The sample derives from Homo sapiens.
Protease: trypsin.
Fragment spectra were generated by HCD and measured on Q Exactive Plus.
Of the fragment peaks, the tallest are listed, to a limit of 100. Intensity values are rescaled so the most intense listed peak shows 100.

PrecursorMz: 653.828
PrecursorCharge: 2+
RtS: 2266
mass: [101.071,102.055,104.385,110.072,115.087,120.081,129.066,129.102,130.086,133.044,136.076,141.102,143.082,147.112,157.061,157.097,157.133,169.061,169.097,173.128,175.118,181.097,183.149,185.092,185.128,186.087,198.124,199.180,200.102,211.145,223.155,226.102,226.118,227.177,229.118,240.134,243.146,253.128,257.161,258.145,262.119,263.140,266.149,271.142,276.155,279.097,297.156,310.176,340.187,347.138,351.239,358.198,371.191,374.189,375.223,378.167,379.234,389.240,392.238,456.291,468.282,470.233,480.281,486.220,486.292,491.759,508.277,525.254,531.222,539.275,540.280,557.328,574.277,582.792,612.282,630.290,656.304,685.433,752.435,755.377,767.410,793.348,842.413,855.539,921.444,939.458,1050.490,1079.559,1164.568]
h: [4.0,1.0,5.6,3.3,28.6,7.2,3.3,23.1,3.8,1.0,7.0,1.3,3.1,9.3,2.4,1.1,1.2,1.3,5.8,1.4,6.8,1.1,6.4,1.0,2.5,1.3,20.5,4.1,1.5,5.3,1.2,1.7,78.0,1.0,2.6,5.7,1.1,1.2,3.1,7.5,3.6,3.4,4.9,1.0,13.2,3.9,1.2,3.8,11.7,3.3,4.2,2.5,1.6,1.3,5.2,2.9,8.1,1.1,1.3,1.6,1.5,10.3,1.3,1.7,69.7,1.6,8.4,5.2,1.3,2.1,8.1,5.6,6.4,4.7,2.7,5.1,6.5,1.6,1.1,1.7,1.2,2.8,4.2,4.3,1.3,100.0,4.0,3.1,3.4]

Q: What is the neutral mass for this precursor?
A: In daltons, 1305.641, from (m/z − 1.00728) × 2.

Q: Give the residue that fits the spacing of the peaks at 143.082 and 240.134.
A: The separation is 97.052, consistent with proline (P) at residue mass 97.053.

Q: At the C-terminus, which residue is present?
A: Lysine, written K.

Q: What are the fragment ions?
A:
m/z 147.112: y1
m/z 310.176: y2
m/z 656.304: y5
m/z 755.377: y6
m/z 842.413: y7
m/z 939.458: y8
m/z 470.233: y8^2
m/z 1164.568: y10
m/z 582.792: y10^2
m/z 143.082: b2
m/z 240.134: b3
m/z 129.102: y1-H2O
m/z 130.086: y1-NH3
m/z 921.444: y8-H2O
m/z 1050.490: y9-NH3
m/z 525.254: y9-H2O^2
m/z 574.277: y10-NH3^2
m/z 115.087: a2
m/z 297.156: internal APQ
m/z 347.138: internal VSC(+57.02)
m/z 371.191: internal PSVS
m/z 531.222: internal PSVSC(+57.02)
m/z 630.290: internal PSVSC(+57.02)V
m/z 101.071: imm. Q
m/z 133.044: imm. C(cam)
m/z 136.076: imm. Y

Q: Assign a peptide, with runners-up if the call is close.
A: {"AAPQPSVSC(+57.02)VYK": 0.99}

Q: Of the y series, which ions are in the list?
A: y1, y2, y5, y6, y7, y8 and y10.

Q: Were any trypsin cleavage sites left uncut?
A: No site was missed.

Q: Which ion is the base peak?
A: m/z 939.458 is assigned as y8, that is, the last 8 residues (PSVSCVYK), charge 1+.